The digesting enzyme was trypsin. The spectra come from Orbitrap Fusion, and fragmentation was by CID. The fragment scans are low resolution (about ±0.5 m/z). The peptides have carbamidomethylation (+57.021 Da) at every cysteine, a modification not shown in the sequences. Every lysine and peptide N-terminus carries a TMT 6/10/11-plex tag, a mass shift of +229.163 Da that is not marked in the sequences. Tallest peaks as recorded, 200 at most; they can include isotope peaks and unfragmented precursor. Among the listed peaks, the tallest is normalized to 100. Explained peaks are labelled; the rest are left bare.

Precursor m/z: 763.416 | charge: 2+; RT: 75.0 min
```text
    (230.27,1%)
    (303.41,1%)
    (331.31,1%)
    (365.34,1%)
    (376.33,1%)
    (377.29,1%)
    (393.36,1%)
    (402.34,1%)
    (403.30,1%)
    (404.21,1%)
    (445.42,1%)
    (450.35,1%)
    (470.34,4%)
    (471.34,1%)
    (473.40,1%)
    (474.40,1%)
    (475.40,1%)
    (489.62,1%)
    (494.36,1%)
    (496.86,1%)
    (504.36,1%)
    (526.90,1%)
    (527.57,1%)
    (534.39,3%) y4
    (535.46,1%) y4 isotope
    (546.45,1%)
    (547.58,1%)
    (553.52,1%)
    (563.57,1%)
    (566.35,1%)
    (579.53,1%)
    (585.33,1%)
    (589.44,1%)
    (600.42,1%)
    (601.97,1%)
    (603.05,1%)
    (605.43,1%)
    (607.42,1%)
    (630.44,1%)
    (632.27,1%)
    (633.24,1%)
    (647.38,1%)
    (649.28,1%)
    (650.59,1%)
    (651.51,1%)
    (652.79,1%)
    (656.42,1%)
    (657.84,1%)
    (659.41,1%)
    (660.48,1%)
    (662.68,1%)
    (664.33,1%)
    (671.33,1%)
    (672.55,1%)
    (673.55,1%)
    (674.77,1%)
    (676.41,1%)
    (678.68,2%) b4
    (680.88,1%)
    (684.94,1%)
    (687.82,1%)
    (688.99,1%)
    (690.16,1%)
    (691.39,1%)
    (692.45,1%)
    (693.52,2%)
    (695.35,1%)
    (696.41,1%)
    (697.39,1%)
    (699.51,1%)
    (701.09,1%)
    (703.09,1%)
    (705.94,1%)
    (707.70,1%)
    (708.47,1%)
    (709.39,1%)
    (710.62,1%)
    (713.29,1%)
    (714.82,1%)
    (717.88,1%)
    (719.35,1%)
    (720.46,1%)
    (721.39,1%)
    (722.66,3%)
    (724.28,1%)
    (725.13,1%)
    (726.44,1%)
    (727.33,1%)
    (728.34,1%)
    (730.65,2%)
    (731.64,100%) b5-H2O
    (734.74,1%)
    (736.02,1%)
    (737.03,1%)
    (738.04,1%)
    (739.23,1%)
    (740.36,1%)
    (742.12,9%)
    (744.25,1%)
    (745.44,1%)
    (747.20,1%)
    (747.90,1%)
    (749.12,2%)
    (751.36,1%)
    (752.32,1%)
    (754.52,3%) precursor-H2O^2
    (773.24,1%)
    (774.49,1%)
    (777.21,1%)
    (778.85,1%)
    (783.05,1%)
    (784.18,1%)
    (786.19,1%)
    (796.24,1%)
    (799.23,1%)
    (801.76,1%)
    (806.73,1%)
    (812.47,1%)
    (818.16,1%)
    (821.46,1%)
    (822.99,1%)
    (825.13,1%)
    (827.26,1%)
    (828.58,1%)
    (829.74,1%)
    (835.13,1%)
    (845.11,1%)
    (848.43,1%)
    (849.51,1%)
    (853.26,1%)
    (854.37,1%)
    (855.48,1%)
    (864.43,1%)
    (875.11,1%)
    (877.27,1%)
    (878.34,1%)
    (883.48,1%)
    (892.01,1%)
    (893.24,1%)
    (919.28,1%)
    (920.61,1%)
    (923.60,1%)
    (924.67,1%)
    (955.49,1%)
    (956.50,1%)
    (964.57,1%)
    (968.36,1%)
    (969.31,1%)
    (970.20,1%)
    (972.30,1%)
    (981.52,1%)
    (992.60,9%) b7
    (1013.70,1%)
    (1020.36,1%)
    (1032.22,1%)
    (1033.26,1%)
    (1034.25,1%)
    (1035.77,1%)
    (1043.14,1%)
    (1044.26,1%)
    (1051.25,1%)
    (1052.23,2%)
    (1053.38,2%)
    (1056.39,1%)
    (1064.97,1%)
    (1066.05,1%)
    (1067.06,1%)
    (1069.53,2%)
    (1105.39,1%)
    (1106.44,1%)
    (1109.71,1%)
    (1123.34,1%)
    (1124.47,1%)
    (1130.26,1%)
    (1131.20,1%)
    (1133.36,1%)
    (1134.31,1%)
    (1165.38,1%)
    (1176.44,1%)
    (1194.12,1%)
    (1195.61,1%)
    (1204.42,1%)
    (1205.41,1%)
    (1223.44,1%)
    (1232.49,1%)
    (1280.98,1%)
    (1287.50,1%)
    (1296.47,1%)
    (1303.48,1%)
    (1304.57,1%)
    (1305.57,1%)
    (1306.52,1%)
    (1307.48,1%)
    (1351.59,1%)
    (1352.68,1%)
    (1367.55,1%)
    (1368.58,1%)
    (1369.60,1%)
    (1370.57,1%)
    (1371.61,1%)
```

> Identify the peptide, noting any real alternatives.
YTLAAQDLVM(ox)R
ID confidence: 0.99

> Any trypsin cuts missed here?
No.

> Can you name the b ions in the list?
b4 and b7.

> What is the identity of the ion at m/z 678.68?
That's b4 at m/z 678.68, in other words the first 4 residues (YTLA), charge 1+.